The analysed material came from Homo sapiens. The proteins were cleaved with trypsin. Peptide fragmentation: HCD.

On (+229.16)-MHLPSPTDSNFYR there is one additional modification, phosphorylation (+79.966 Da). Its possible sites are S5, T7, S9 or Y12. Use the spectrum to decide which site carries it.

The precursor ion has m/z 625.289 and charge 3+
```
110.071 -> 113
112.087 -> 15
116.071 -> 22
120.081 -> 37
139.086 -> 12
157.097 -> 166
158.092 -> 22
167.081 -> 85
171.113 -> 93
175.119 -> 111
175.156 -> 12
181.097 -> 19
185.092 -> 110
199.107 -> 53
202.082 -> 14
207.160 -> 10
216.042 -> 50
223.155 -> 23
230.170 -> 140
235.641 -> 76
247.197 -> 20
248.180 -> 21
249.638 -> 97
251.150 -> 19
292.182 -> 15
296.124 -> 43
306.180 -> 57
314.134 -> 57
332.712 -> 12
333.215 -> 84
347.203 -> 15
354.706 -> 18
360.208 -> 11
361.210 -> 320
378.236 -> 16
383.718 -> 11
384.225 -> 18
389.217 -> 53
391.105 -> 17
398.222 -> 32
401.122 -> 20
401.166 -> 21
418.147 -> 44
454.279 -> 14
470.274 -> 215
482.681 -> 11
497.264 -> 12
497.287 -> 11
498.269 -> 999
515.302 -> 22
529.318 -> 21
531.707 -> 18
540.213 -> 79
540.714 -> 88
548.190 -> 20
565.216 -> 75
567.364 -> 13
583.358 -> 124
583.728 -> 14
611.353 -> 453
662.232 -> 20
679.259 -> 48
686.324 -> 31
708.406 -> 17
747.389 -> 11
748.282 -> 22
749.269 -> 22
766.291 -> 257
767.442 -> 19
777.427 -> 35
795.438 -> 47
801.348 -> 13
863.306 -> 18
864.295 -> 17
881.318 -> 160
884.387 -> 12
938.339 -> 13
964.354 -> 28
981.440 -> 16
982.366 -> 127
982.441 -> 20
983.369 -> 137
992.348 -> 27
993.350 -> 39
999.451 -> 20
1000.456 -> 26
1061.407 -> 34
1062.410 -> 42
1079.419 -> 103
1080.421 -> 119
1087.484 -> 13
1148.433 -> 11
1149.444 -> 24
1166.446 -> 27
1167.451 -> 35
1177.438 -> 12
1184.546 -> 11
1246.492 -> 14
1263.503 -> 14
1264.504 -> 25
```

The answer is Y12, corresponding to (+229.16)-MHLPSPTDSNFY(+79.97)R. Take y2 at 418.147, y3 at 565.216 and y4 at 679.259: this evidence fits Y12 and not S9. y3 at 565.216, y5 at 766.291 and y6 at 881.318 can be explained by Y12 but not by T7. The ions y5 at 766.291, y6 at 881.318 and y7 at 982.366 fit Y12 and not S5.

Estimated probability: 99%
What each peak is:
y1 175.12
y2 418.15
y3 565.22
y4 679.26
y5 766.29
y6 881.32
y7 982.37
y8 1079.42
y8^2 540.21
y9 1166.45
y9^2 583.73
y10 1263.50
b1 361.21
b2 498.27
b2^2 249.64
b3 611.35
b3^2 306.18
b4 708.41
b4^2 354.71
b5 795.44
b5^2 398.22
y1-NH3 158.09
y2-NH3 401.12
y3-NH3 548.19
y4-NH3 662.23
y5-H2O 748.28
y5-NH3 749.27
y6-H2O 863.31
y6-NH3 864.30
y7-H2O 964.35
y7-H2O^2 482.68
y8-H2O 1061.41
y9-H2O 1148.43
b5-H2O 777.43
b5-H2O^2 389.22
a1 333.22
a2 470.27
a3 583.36
a5 767.44
int. PS-CO 157.10
int. PS-H2O 167.08
int. PT-CO 171.11
int. PT-H2O 181.10
int. PS 185.09
int. PT 199.11
int. SN 202.08
int. HL-CO 223.16
int. HL 251.15
int. PTD-H2O 296.12
int. PTD 314.13
int. FY(+79.97) 391.11
int. SPTD 401.17
imm(H) 110.07
imm(R-NH3) 112.09
imm(F) 120.08
imm(Y(ph)) 216.04
cleaved tag 230.17
y8^2 M+1 540.71
y7 M+1 983.37
y8-H2O M+1 1062.41
y8 M+1 1080.42
y9 M+1 1167.45